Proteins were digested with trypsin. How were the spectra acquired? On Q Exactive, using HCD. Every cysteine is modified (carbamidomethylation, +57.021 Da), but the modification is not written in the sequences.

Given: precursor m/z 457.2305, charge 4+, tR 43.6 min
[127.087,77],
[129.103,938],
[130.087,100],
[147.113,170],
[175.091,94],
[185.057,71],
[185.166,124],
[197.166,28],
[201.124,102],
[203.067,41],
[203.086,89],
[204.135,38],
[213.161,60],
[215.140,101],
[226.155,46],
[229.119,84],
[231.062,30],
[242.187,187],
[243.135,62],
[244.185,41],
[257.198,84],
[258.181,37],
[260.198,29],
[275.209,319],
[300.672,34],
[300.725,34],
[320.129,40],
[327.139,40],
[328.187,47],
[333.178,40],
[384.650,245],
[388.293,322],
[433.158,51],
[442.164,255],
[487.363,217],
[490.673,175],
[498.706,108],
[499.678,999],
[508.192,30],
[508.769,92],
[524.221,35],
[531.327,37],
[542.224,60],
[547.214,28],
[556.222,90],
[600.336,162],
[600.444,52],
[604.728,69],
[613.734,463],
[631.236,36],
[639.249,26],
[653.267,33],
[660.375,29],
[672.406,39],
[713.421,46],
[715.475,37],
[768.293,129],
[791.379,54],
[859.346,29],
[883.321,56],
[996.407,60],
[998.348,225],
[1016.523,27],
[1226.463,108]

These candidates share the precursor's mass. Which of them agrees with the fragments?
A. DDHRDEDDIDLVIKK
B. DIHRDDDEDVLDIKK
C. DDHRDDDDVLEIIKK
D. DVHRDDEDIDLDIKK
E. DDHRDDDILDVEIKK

Answer: A

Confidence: almost certain, 99%
Assigned peaks: 129.103 = y1-18 | 130.087 = y1-17 | 147.113 = y1 | 185.166 = int LV-28 | 201.124 = int DI-28 | 203.067 = a2 | 213.161 = int LV | 229.119 = int DI | 231.062 = b2 | 242.187 = int IK | 244.185 = y4^2+ | 257.198 = y2-18 | 258.181 = y2-17 | 275.209 = y2 | 300.725 = y5^2+ | 320.129 = b5^2+ | 328.187 = int DLV | 384.650 = b6^2+ | 388.293 = y3 | 433.158 = b7-18^2+ | 442.164 = b7^2+ | 487.363 = y4 | 490.673 = b8-18^2+ | 499.678 = b8^2+ | 524.221 = b4 | 547.214 = b9-18^2+ | 556.222 = b9^2+ | 600.444 = y5 | 604.728 = b10-18^2+ | 613.734 = b10^2+ | 639.249 = b5 | 715.475 = y6 | 768.293 = b6 | 883.321 = b7 | 998.348 = b8 | 1226.463 = b10